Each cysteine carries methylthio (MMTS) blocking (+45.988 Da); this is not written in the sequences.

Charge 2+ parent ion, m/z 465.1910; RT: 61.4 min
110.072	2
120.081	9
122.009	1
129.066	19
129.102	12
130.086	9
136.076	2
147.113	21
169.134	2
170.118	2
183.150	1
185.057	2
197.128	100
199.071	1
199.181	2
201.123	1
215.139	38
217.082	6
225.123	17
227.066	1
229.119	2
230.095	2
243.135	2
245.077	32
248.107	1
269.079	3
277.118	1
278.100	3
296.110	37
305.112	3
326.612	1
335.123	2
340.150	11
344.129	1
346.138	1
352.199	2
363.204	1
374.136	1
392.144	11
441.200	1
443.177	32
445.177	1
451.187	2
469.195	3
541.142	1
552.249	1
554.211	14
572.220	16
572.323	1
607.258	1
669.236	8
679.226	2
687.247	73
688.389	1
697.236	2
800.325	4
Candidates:
1. EIDEFCK (confident)
Modifications: only the fixed ones; Elemental formula: C39H60N8O14S2; Theoretical neutral mass: 928.3670 Da; Cleavages seen: 6 of 6; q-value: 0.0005; From protein: Sorbitol dehydrogenase (Sord, P27867); Protein positions: 101-107; Order not shown by the fragments: none
Ions assigned: 120.081 imm F | 129.102 y1-H2O | 130.086 y1-NH3 | 147.113 y1 | 201.123 int(ID-CO) | 215.139 a2 | 217.082 int(DE-CO) | 225.123 b2-H2O | 227.066 int(DE-H2O) | 229.119 int(ID) | 243.135 b2 | 245.077 int(DE) | 277.118 int(EF) | 278.100 y4-NH3(2+) | 296.110 y2 | 335.123 y5-H2O(2+) | 340.150 b3-H2O | 344.129 y5(2+) | 374.136 int(DEF-H2O) | 392.144 int(DEF) | 443.177 y3 | 469.195 b4-H2O | 541.142 int(DEFC) | 554.211 y4-H2O | 572.220 y4 | 669.236 y5-H2O | 687.247 y5 | 800.325 y6

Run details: Organism: Rattus norvegicus. Cleavage enzyme: trypsin. Peptides were fragmented with HCD and the spectra were recorded on Orbitrap Exploris 480.